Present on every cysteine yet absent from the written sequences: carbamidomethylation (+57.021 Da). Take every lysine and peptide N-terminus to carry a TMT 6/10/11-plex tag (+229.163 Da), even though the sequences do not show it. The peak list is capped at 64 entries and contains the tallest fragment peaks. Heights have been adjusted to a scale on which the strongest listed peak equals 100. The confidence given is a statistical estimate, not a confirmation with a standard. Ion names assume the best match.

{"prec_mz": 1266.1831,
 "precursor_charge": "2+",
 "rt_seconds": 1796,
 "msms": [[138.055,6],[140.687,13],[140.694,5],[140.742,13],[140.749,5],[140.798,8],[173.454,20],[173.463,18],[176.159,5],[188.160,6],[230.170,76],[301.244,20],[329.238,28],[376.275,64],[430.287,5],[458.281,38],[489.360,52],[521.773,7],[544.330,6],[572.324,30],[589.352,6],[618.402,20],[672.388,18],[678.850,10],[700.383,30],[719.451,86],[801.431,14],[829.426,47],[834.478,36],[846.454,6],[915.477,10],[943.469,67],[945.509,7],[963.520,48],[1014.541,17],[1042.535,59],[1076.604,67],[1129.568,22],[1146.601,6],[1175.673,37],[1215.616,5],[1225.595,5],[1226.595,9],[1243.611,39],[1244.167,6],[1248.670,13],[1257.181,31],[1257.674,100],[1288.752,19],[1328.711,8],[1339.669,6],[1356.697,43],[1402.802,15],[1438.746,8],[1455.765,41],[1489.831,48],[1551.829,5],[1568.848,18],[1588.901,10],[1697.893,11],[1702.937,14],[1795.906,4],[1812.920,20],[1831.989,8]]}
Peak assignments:
- y1, 376.28
- y2, 489.36
- y3, 618.40
- y4, 719.45
- y5, 834.48
- y6, 963.52
- y7, 1076.60
- y8, 1175.67
- y9, 1288.75
- y10, 1402.80
- y11, 1489.83
- y12, 1588.90
- y13, 1702.94
- y14, 1831.99
- b1, 329.24
- b2, 458.28
- b3, 572.32
- b4, 700.38
- b5, 829.43
- b6, 943.47
- b7, 1042.54
- b8, 1129.57
- b9, 1243.61
- b10, 1356.70
- b11, 1455.77
- b12, 1568.85
- b13, 1697.89
- b14, 1812.92
- y6-18, 945.51
- b9-18, 1225.60
- b9-17, 1226.60
- b10-17, 1339.67
- b11-17, 1438.75
- b12-17, 1551.83
- b14-17, 1795.91
- a1, 301.24
- a2, 430.29
- a3, 544.33
- a4, 672.39
- a5, 801.43
- a6, 915.48
- a7, 1014.54
- a9, 1215.62
- prec-18(2+), 1257.18
- prec-17(2+), 1257.67
- cleaved tag, 230.17
Match: VENQENVSNLVIEDTELK
Estimated confidence: confident
Modified residues: only the fixed ones
Theoretical neutral mass: 2530.3532 Da
Precursor error: -0.6 ppm
Explained intensity: 89%
Bonds covered: 17 of 17
Protein match: Adenylyl cyclase-associated protein 1 (CAP1, Q01518)
Protein positions: 331-348
Organism: Homo sapiens
Neutral mass: 2530.352 Da
Stretches of unproven order: none

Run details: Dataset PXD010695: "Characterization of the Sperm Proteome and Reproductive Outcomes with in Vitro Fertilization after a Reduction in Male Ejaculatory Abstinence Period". Origin (species): Homo sapiens. The sample: material: sperm from semen; clinical group: normal. Proteolytic enzyme: trypsin. Recorded with HCD fragmentation (instrument: Orbitrap Fusion).